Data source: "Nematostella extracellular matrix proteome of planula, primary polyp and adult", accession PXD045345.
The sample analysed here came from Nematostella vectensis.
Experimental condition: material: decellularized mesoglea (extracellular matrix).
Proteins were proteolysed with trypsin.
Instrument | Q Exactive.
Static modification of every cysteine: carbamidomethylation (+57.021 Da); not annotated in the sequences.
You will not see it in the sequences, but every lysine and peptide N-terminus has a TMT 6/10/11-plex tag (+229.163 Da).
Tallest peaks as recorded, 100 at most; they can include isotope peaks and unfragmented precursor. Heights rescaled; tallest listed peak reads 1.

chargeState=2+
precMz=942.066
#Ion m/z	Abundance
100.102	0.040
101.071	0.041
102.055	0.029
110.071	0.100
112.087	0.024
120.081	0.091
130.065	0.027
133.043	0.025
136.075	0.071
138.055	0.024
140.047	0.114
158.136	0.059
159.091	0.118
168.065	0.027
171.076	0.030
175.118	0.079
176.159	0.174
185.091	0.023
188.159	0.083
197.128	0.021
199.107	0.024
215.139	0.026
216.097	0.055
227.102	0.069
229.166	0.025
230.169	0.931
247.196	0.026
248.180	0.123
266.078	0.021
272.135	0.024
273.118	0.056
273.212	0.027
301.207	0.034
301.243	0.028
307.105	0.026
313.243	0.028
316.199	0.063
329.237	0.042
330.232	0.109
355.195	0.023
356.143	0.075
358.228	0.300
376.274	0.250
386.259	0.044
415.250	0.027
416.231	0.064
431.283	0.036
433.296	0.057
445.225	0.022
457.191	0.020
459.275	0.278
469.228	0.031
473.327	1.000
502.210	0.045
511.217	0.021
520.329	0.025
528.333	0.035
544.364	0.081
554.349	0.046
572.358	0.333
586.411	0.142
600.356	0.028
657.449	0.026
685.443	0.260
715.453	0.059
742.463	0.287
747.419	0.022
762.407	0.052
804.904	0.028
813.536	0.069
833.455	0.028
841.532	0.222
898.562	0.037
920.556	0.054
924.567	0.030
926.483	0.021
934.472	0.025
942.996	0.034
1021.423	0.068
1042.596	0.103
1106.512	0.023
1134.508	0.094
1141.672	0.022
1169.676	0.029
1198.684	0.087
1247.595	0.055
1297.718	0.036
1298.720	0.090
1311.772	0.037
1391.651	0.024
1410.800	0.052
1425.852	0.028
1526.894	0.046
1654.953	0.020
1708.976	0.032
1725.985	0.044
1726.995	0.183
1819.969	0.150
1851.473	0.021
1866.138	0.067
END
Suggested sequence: QTLLGVTPEELPK
Probability: 99%
Modified residues: only the fixed ones; Chemical formula: C80[13C]8H149N17[15N]2O25; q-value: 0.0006; From protein: Rho GDP-dissociation inhibitor 3 (NEMVEDRAFT_v1g170702, A7SHH6); Location: 48-60; Protein's organism: Nematostella vectensis
Explained peaks: 101.071 = imm Q; 102.055 = imm E; 197.128 = internal-TL-H2O; 199.107 = internal-TP; 215.139 = internal-TL; 227.102 = internal-PE; 230.169 = intact tag; 330.232 = a1+; 355.195 = internal-GVTP; 356.143 = internal-PEE; 358.228 = b1+; 376.274 = y1+; 431.283 = a2+; 457.191 = internal-TPEE; 459.275 = b2+; 469.228 = internal-PEEL; 473.327 = y2+; 544.364 = a3+; 554.349 = b3-H2O+; 572.358 = b3+; 586.411 = y3+; 657.449 = a4+; 685.443 = b4+; 715.453 = y4+; 742.463 = b5+; 813.536 = a6+; 841.532 = b6+; 924.567 = b7-H2O+; 1042.596 = y7+; 1141.672 = y8+; 1198.684 = y9+; 1297.718 = b10+; 1311.772 = y10+; 1410.800 = b11+